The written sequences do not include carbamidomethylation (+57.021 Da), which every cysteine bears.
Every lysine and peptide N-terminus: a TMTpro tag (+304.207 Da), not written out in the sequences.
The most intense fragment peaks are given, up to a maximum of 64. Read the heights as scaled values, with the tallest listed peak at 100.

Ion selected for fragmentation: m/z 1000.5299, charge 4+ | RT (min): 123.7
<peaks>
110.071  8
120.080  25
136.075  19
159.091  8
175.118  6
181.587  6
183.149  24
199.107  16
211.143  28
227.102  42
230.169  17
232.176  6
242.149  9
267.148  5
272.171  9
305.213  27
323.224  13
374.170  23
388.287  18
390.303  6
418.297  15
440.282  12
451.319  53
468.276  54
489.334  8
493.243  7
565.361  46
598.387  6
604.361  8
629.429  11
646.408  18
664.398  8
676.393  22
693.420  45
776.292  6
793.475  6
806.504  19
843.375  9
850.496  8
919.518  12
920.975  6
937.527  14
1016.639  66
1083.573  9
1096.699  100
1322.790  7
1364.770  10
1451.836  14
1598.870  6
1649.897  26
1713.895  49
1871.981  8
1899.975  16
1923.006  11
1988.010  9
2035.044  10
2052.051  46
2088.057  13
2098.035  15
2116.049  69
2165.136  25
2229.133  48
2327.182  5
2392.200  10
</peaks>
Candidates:
* YPVKPEEM[+15.9949]DWSELYPEFFAPLIQNK | 0.99
Chemical formula: C170[13C]21H283N33[15N]6O51S; Monoisotopic mass: 3998.0998 Da; Matched intensity: 80%; Bonds covered: 16 of 24; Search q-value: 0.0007; Source protein: tRNA (guanine-N(7)-)-methyltransferase (Mettl1, Q9Z120); Organism: Mus musculus; Observed mass: 3998.090 Da; Stretches of unproven order: P2-V3, P5-E6, S11-E12, P15-A19, P20-L21
Peaks accounted for:
<peaks>
110.071  8 ?
120.080  25 imm F
136.075  19 imm Y
159.091  8 imm W
175.118  6 ?
181.587  6 ?
183.149  24 internal-PL-CO
199.107  16 internal-PE-CO
211.143  28 internal-PL
227.102  42 internal-PE
230.169  17 ?
232.176  6 ?
242.149  9 internal-IQ
267.148  5 ?
272.171  9 ?
305.213  27 whole tag
323.224  13 ?
374.170  23 internal-PEF
388.287  18 ?
390.303  6 ?
418.297  15 ?
440.282  12 a1
451.319  53 y1
468.276  54 b1
489.334  8 ?
493.243  7 ?
565.361  46 y2
598.387  6 ?
604.361  8 ?
629.429  11 internal-PVK
646.408  18 ?
664.398  8 b3
676.393  22 y3-NH3
693.420  45 y3
776.292  6 ?
793.475  6 ?
806.504  19 y4
843.375  9 ?
850.496  8 ?
919.518  12 ?
920.975  6 ?
937.527  14 ?
1016.639  66 y6
1083.573  9 ?
1096.699  100 b4
1322.790  7 b6
1364.770  10 ?
1451.836  14 b7
1598.870  6 b8
1649.897  26 b9-CH4SO
1713.895  49 b9
1871.981  8 a10
1899.975  16 b10
1923.006  11 b11-CH4SO
1988.010  9 ?
2035.044  10 ?
2052.051  46 b12-CH4SO
2088.057  13 a12
2098.035  15 b12-H2O
2116.049  69 b12
2165.136  25 b13-CH4SO
2229.133  48 b13
2327.182  5 ?
2392.200  10 b14
</peaks>

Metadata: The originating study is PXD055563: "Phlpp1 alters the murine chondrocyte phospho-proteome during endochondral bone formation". Sample species: Mus musculus. Conditions of this sample: material: chondrocytes; extract: total protein (unenriched); fraction: 11. The proteins had been digested by trypsin. The mass spectrometer used for acquisition was Orbitrap Fusion Lumos.